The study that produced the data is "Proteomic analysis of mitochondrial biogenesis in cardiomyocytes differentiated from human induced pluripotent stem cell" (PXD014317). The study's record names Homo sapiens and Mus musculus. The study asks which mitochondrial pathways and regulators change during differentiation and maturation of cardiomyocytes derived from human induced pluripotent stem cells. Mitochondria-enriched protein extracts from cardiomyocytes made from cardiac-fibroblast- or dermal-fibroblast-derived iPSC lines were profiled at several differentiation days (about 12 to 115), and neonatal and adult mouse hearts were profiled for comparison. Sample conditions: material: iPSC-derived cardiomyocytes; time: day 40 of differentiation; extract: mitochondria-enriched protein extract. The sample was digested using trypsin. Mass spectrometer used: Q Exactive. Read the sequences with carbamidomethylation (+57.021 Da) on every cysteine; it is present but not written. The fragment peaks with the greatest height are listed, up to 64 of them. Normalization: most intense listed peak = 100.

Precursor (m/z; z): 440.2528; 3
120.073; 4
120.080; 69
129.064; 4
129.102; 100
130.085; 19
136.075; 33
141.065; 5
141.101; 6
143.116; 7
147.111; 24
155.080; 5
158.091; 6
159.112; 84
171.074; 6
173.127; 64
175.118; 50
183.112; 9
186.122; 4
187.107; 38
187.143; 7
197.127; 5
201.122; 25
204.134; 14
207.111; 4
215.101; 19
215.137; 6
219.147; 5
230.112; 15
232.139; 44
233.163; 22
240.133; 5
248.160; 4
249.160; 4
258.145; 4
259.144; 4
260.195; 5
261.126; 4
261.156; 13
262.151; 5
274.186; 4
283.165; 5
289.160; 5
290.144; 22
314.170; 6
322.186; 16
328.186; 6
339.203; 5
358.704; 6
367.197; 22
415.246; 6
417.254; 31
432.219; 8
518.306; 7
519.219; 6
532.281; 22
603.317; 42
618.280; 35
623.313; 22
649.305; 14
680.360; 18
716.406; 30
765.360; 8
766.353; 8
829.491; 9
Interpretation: GIFREIWKNR
Chance of being right: 0.60
Ions assigned:
120.080  Imm-F
143.116  a2
158.091  y1-NH3
175.118  y1
289.160  y2
358.704  b6++
417.254  y3
603.317  b5
716.406  b6